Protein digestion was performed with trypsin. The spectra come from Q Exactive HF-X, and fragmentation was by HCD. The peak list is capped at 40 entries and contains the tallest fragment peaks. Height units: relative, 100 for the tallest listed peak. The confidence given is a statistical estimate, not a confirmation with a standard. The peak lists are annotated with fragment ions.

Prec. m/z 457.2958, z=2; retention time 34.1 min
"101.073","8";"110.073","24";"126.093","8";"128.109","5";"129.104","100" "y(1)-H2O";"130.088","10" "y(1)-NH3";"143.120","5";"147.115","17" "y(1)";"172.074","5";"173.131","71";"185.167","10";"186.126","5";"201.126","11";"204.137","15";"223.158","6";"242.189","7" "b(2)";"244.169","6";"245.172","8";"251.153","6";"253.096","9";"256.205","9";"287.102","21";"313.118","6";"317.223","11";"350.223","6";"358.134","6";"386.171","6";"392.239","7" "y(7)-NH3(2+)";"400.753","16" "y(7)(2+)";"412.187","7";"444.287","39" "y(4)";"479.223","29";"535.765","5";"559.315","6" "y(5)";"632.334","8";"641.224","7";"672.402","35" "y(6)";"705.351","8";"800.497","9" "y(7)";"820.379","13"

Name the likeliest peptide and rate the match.
IKLDPTVK 99%